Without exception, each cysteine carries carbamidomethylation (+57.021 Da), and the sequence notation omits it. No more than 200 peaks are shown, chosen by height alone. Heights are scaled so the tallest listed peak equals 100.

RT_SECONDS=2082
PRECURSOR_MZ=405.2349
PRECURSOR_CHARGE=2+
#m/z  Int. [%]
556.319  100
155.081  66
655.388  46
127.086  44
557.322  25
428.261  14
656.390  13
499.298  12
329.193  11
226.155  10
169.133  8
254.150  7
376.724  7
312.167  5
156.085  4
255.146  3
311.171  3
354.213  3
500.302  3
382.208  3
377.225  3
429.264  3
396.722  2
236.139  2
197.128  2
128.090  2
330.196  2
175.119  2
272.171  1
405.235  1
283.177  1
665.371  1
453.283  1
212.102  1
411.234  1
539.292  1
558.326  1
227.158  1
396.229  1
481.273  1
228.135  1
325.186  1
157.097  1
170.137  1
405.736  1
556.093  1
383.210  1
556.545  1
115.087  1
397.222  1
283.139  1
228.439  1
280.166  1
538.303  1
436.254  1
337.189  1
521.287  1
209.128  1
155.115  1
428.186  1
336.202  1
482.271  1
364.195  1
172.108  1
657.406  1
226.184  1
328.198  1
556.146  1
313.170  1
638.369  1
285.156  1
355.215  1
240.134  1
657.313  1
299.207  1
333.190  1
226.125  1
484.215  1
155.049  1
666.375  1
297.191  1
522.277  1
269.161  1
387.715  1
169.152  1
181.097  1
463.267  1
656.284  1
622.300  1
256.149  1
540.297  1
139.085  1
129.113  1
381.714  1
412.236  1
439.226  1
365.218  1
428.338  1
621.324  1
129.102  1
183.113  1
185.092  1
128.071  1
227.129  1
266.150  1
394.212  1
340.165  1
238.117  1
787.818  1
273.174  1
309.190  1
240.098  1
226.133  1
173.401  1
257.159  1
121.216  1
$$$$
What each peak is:
m/z 127.086: a2
m/z 128.090: a2 iso1
m/z 129.113: imm(R)
m/z 155.081: b2
m/z 156.085: b2 iso1
m/z 169.133: internal PV-CO
m/z 170.137: internal PV-CO iso1
m/z 175.119: y1
m/z 197.128: internal PV
m/z 226.155: a3
m/z 227.158: a3 iso1
m/z 236.139: b3-H2O
m/z 240.134: internal AAP
m/z 254.150: b3
m/z 255.146: y2-NH3
m/z 256.149: y2-NH3 iso1
m/z 272.171: y2
m/z 273.174: y2 iso1
m/z 285.156: internal AAAA
m/z 297.191: a4
m/z 311.171: internal AAAP
m/z 325.186: b4
m/z 328.198: y7++
m/z 376.724: y8++
m/z 377.225: y8++ iso1
m/z 396.722: precursor-NH3++
m/z 397.222: precursor-NH3++ iso1
m/z 405.235: precursor++
m/z 405.736: precursor++ iso1
m/z 481.273: internal PVAAAA
m/z 538.303: b7
m/z 539.292: y6-NH3
m/z 540.297: y6-NH3 iso1
m/z 556.319: y6
m/z 557.322: y6 iso1
m/z 558.326: y6 iso2
m/z 655.388: y7
m/z 656.390: y7 iso1
Candidate peptides:
1) GPVAAAAPR | 99%
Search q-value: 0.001
Order not shown by the fragments: none

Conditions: Taxon: Rattus norvegicus. Decellularized scaffolds trypsin-digested; peptides separated on EASY-nLC 1000 nano-UHPLC, NSI ionization, analysed label-free (4D) on Orbitrap Exploris 480. Digestion: trypsin. Fragmentation = HCD.